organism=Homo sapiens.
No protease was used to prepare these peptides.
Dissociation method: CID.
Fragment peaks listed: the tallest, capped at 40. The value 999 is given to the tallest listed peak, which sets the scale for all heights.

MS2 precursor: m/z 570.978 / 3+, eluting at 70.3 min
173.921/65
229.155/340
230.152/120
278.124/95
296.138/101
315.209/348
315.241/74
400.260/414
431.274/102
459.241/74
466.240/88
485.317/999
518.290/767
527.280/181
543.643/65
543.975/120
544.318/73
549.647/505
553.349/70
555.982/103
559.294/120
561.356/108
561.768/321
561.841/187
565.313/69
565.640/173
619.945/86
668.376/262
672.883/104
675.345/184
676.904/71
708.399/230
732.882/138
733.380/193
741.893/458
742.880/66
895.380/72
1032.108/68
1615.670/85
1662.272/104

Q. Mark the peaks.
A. y2 +PL 229.16, y6 675.35, y8++ +IE 459.24, y10++ +IS 559.29, y12++ +VK 672.88, y13++ +A 708.40, y14+++ +H 518.29, b3 +SAH 296.14, b5 +AV 466.24, b13++ 668.38, b14++ +M[+15.9949] 741.89, b3-H2O 278.12, b14-H2O++ 732.88, b14-NH3++ 733.38, precursor-CH4SO+++ 549.65, precursor-NH3+++ 565.31

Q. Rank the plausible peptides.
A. SAHAVKISIEGNKM[+15.9949]PL
Certainty: confident
Alternative assignments: none found